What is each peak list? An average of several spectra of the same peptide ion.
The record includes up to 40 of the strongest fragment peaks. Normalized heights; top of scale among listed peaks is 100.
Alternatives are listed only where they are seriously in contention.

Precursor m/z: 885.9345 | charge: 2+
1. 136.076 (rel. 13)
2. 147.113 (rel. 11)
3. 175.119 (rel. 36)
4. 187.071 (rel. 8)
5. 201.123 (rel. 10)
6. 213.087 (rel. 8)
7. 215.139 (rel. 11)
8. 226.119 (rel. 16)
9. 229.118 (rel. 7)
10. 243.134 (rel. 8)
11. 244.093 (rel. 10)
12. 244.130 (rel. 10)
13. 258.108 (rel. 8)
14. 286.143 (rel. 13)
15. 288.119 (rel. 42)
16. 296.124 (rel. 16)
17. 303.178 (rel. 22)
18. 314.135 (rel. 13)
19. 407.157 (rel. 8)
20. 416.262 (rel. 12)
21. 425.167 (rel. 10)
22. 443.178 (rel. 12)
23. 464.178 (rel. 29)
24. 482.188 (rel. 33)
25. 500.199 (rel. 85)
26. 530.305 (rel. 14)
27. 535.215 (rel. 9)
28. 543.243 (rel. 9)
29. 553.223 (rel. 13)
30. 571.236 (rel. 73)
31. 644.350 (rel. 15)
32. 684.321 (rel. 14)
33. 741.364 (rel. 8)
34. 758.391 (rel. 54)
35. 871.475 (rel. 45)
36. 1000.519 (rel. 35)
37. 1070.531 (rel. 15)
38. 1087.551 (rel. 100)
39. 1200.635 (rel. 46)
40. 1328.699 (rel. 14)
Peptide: Q[Gln->pyro-Glu]TTEGALSEINNNLQR
Confidence: 0.99
Molecular formula: C72H119N23O29
Calculated monoisotopic mass: 1769.8544 Da
Intensity explained: 87%
Bonds covered: 14 of 15
Species: Escherichia coli
Residues whose order the peaks leave open: Q1-T2
Peak labels: 175.119 is y1 | 303.178 is y2 | 416.262 is y3 | 530.305 is y4 | 644.350 is y5 | 758.391 is y6 | 871.475 is y7 | 1000.519 is y8 | 1087.551 is y9 | 1200.635 is y10 | 1328.699 is y12 | 213.087 is b2 | 314.135 is b3 | 443.178 is b4 | 500.199 is b5 | 571.236 is b6 | 684.321 is b7 | 741.364 is y6-NH3 | 1070.531 is y9-NH3 | 296.124 is b3-H2O | 425.167 is b4-H2O | 482.188 is b5-H2O | 553.223 is b6-H2O | 286.143 is a3 | 543.243 is a6 | 187.071 is int(EG) | 201.123 is int(LS) | 215.139 is int(EI-CO) | 243.134 is int(EI) | 258.108 is int(EGA) | 288.119 is int(TEG)

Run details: The origin of the sample is Escherichia coli. Peptides were fragmented with HCD.